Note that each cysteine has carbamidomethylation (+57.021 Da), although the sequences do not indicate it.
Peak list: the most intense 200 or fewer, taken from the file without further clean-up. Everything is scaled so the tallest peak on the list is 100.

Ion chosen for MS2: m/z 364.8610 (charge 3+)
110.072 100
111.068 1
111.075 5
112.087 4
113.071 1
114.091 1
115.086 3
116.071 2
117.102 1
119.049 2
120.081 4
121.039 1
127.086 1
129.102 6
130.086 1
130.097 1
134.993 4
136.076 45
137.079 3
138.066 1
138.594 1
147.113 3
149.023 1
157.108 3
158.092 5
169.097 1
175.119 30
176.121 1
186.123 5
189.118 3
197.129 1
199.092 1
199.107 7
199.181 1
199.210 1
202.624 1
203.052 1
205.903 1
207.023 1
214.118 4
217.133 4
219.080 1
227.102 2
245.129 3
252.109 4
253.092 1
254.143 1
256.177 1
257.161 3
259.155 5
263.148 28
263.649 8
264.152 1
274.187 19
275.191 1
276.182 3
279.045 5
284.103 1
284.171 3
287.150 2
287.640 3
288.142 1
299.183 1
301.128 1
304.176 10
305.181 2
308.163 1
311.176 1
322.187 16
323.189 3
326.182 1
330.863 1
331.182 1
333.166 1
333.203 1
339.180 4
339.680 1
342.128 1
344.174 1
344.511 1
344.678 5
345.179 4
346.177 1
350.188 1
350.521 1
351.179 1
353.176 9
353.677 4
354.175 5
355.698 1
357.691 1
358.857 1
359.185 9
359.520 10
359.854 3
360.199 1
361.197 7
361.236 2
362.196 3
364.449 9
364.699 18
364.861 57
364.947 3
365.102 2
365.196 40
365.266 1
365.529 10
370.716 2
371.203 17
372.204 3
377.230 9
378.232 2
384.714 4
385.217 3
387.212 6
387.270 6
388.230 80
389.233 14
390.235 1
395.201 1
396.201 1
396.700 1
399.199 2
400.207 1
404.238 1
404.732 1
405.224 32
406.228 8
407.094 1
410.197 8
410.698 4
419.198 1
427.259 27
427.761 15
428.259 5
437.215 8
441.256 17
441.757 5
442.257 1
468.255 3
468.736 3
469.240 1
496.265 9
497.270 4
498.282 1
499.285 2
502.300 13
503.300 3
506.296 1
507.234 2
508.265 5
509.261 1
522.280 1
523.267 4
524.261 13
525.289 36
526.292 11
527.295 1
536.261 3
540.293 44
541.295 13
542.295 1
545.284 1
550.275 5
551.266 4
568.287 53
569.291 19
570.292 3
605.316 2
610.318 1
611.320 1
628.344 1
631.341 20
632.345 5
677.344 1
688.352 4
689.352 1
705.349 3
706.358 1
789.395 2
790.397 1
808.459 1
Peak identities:
* 110.072 = imm(H)
* 111.075 = imm(H)+i
* 112.087 = imm(R-NH3)
* 120.081 = imm(F)
* 136.076 = imm(Y)
* 137.079 = imm(Y)+i
* 157.108 = y1-H2O
* 158.092 = y1-NH3
* 175.119 = y1
* 176.121 = y1+i
* 186.123 = int NV-CO
* 214.118 = int NV
* 252.109 = int HN
* 256.177 = y2-H2O
* 257.161 = y2-NH3
* 263.148 = y4(2+)
* 263.649 = y4(2+)+i
* 264.152 = y4(2+)+2i
* 274.187 = y2
* 275.191 = y2+i
* 276.182 = a2
* 287.150 = b2-NH3
* 301.128 = int YH
* 304.176 = b2
* 305.181 = b2+i
* 344.174 = b5-H2O(2+)
* 344.678 = y5(2+)
* 345.179 = y5(2+)+i
* 351.179 = int HNV
* 353.176 = b5(2+)
* 353.677 = b5(2+)+i
* 358.857 = precursor-H2O(3+)
* 359.185 = precursor-NH3(3+)
* 359.520 = precursor-NH3(3+)+i
* 359.854 = precursor-NH3(3+)+2i
* 364.861 = precursor(3+)
* 365.196 = precursor(3+)+i
* 365.529 = precursor(3+)+2i
* 371.203 = y3-NH3
* 372.204 = y3-NH3+i
* 377.230 = a3
* 378.232 = a3+i
* 387.212 = b3-H2O
* 388.230 = y3
* 389.233 = y3+i
* 390.235 = y3+2i
* 395.201 = y6(2+)
* 405.224 = b3
* 406.228 = b3+i
* 410.197 = b6(2+)
* 410.698 = b6(2+)+i
* 468.736 = y7(2+)
* 469.240 = y7(2+)+i
* 508.265 = y4-NH3
* 525.289 = y4
* 526.292 = y4+i
* 527.295 = y4+2i
* 540.293 = a4
* 541.295 = a4+i
* 542.295 = a4+2i
* 550.275 = b4-H2O
* 551.266 = b4-NH3
* 568.287 = b4
* 569.291 = b4+i
* 570.292 = b4+2i
* 688.352 = y5
* 689.352 = y5+i
* 705.349 = b5
* 706.358 = b5+i
* 789.395 = y6
* 790.397 = y6+i
Possible peptides:
* RFTYHNVR | 99%
Chemical formula: C49H73N17O12; Precursor error: -1.2 ppm; Intensity explained: 71%; Protein: Protein phosphatase Slingshot homolog 3 (SSH3, Q8TE77); Location: 372-379; Organism: Homo sapiens; Neutral mass: 1091.561 Da; Residues whose order the peaks leave open: none

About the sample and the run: Organism of origin: Homo sapiens. Fragmentation by HCD.